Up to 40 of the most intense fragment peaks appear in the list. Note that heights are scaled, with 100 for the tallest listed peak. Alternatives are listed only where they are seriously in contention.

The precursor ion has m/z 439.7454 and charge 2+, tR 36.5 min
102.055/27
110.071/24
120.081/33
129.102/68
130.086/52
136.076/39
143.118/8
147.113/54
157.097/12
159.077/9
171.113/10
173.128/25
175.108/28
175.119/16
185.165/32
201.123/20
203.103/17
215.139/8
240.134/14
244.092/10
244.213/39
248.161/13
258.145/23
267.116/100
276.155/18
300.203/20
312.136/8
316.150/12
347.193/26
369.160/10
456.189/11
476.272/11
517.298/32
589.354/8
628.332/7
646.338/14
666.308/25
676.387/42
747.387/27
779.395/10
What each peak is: y1 at 147.11, y2 at 248.16, y4 at 476.27, y5 at 589.35, y6 at 676.39, b2 at 203.10, y1-H2O at 129.10, y1-NH3 at 130.09, a2 at 175.11, int. SID at 316.15
Sequence: TTSIDLTK (confidence 99%)
Theoretical neutral mass: 877.4757 Da | Precursor error: +0.7 ppm | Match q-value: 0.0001 | Neutral mass: 877.476 Da

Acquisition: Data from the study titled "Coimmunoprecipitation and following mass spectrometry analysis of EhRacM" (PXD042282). organism=Entamoeba histolytica HM-1:IMSS. Protease used: trypsin. MS instrument: Orbitrap Fusion Lumos.